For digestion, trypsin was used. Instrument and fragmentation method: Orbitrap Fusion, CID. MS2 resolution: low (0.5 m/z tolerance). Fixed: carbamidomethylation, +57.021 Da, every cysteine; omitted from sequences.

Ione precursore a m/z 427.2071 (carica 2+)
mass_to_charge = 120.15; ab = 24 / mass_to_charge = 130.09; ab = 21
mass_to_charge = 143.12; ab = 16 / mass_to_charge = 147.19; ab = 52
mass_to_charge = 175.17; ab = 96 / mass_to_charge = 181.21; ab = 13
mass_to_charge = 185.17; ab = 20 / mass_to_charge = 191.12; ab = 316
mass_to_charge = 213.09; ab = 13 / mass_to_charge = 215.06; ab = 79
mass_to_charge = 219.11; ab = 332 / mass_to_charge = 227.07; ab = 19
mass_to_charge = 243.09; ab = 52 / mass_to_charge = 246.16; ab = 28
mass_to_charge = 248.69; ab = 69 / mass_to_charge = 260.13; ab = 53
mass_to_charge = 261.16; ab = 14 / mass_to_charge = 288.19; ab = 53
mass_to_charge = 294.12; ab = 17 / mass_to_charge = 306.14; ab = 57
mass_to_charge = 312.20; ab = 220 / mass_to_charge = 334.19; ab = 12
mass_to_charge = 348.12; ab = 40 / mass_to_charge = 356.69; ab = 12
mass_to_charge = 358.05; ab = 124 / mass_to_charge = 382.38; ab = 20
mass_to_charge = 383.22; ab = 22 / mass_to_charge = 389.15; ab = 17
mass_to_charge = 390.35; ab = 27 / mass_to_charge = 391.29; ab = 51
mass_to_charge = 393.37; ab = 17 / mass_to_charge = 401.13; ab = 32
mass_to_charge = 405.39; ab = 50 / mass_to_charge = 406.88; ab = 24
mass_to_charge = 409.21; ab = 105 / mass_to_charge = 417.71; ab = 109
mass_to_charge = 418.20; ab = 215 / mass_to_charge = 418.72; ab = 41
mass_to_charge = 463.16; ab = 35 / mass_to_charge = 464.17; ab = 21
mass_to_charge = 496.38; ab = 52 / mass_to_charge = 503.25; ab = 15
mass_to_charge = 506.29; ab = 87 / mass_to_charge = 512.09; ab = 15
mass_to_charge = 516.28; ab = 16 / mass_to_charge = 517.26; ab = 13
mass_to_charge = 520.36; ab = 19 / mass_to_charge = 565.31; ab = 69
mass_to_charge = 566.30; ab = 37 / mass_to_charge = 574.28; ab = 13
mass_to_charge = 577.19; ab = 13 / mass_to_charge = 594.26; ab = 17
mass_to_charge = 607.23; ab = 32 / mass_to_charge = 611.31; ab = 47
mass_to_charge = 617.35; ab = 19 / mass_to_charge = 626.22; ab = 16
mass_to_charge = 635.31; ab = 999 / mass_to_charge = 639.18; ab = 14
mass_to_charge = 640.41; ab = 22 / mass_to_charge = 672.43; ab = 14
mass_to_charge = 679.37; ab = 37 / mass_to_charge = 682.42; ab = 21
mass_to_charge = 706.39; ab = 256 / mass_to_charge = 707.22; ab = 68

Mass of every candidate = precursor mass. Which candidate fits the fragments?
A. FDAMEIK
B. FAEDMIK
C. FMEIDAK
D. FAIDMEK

Choice B, FAEDMIK. Matched b and y fragment ions: 8 for A, 10 for B, 4 for C and 7 for D.

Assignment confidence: 99%
Peak annotations:
147.19  y1
260.13  y2
391.29  y3
506.29  y4
635.31  y5
706.39  y6
219.11  b2
348.12  b3
463.16  b4
130.09  y1-NH3
243.09  y2-NH3
191.12  a2
679.37  a6
418.20  prec-H2O^2